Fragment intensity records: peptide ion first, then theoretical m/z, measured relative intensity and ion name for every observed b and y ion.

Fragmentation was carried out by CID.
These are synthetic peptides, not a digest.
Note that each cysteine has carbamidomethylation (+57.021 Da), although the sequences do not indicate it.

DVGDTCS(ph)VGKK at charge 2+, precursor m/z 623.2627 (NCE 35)
215.103	8.0 b2+
272.124	4.0 b3+
275.208	2.0 y2+
332.229	6.0 y3+
379.667	3.0 y6++
387.151	13.0 b4+
430.191	8.0 y7++
431.298	12.0 y4+
488.199	13.0 b5+
516.215	100.0 y9++
550.210	1.0 b10++
565.749	88.0 y10++
598.296	13.0 y5+
648.229	3.0 b6+
758.327	7.0 y6+
815.228	1.0 b7+
859.374	20.0 y7+
914.296	2.0 b8+
974.401	2.0 y8+
1031.423	15.0 y9+
1099.413	5.0 b10+

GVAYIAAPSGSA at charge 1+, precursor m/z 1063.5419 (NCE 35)
418.193	37.0 y5+
489.230	25.0 y6+
504.282	3.0 b5+
560.267	16.0 y7+
575.319	10.0 b6+
646.356	100.0 b7+
673.352	7.0 y8+
743.409	5.0 b8+
830.441	8.0 b9+
836.415	8.0 y9+
887.462	17.0 b10+
907.452	6.0 y10+
974.494	49.0 b11+

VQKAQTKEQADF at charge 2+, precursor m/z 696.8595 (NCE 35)
228.134	5.0 b2+
281.113	2.0 y2+
328.690	1.0 b6++
356.229	4.0 b3+
369.177	3.0 y6++
392.737	2.0 b7++
427.266	10.0 b4+
457.259	3.0 b8++
480.209	4.0 y4+
519.249	1.0 y9++
521.288	8.0 b9++
555.325	11.0 b5+
556.807	18.0 b10++
583.296	28.0 y10++
609.251	7.0 y5+
614.320	100.0 b11++
647.325	21.0 y11++
656.373	13.0 b6+
737.346	7.0 y6+
784.468	10.0 b7+
838.394	16.0 y7+
913.510	9.0 b8+
966.453	11.0 y8+
1037.490	24.0 y9+
1041.569	3.0 b9+
1112.606	2.0 b10+
1165.585	14.0 y10+
1227.633	1.0 b11+

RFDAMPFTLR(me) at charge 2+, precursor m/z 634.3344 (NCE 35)
189.135	7.0 y1+
302.219	3.0 y2+
304.177	4.0 b2+
359.671	3.0 b6++
403.266	2.0 y3+
419.204	71.0 b3+
433.205	1.0 b7++
483.729	2.0 b8++
490.241	8.0 b4+
540.271	1.0 b9++
550.335	1.0 y4+
556.284	2.0 y9++
621.281	21.0 b5+
647.388	13.0 y5+
718.334	3.0 b6+
778.428	10.0 y6+
849.465	100.0 y7+
865.403	9.0 b7+
964.492	17.0 y8+
966.450	14.0 b8+
1079.534	28.0 b9+
1111.560	16.0 y9+